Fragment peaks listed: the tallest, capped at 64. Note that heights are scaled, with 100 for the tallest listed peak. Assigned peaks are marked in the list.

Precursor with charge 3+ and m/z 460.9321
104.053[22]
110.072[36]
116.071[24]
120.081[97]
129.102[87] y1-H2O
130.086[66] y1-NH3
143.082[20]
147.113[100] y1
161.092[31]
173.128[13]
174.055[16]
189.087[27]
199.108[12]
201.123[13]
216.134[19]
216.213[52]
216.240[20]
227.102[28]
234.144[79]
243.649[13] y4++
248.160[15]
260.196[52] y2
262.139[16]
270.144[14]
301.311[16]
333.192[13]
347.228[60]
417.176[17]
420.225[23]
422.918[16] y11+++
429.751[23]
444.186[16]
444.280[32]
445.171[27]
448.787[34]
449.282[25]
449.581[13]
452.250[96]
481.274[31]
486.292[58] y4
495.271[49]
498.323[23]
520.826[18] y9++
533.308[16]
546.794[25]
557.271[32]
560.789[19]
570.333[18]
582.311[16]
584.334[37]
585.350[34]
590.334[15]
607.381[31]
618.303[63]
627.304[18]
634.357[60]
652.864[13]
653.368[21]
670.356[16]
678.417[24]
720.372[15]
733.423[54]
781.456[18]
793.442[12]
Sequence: NPESRIVVPEIK
Assignment confidence: fairly confident, 90%
Modifications: none | Calculated mass: 1379.7773 Da | Mass error: -2.0 ppm | Intensity explained: 20% | Backbone bonds with an ion: 5 of 11 | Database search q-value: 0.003 | Taxon: Mus musculus | Observed mass: 1379.774 Da | Stretches of unproven order: P2-E3, S4-V8, P9-E10

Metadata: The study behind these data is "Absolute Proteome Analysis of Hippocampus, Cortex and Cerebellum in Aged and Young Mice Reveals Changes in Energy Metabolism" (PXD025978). The sample analysed here came from Mus musculus. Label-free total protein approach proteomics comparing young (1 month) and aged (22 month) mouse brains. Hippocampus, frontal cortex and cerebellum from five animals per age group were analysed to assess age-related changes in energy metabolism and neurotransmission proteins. Sample details: strain: C57BL/10J; extract: SDS lysate, MED FASP LysC and trypsin digest. Digest: trypsin. MS/MS on Q Exactive HF, fragmentation by HCD.